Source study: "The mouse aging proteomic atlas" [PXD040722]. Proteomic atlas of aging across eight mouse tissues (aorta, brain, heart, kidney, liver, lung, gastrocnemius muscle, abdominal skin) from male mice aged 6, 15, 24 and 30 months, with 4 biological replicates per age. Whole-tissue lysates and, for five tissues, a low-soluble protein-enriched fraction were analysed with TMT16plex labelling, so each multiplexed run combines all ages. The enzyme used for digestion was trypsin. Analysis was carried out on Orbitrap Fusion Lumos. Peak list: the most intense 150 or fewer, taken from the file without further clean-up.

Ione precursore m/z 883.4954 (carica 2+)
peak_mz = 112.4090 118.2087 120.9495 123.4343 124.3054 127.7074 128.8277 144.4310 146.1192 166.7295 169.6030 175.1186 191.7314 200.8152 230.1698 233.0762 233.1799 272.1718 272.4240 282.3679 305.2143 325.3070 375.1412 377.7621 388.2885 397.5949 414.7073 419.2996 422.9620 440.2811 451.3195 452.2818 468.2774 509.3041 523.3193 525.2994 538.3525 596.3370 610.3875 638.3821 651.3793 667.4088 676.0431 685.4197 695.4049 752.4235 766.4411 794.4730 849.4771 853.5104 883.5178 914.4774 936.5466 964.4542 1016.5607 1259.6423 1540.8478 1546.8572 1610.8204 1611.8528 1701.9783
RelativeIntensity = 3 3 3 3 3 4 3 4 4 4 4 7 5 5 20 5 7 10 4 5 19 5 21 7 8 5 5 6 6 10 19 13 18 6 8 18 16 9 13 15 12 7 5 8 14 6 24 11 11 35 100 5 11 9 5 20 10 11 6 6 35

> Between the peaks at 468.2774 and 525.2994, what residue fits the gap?
A difference of 57.0220 is observed; it matches glycine (G), residue mass 57.0215.

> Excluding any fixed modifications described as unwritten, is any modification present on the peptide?
Yes, the peptide bears a TMTpro tag on the N-terminus, oxidation on M5 and a TMTpro tag on K10.

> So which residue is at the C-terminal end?
Lysine, i.e. K.

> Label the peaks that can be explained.
451.3195 [y1 +K(tmtpro)] | 538.3525 [y2 +S] | 685.4197 [y3 +F] | 853.5104 [y5 +PA] | 468.2774 [b1 +(tmtpro)-Y] | 525.2994 [b2 +G] | 638.3821 [b3 +I] | 766.4411 [b4 +Q] | 667.4088 [y3-H2O] | 936.5466 [y6-CH4SO] | 849.4771 [b5-CH4SO] | 440.2811 [a1] | 610.3875 [a3] | 305.2143 [intact tag]

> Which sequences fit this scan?
(tmtpro)-YGIQM(ox)PAFSK(tmtpro)
Probability correct: 0.99
Alternative assignments: none close

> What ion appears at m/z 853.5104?
The peak at m/z 853.5104 is the ion y5, which here means the last 5 residues (PAFSK), charge 1+.

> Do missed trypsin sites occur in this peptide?
None present.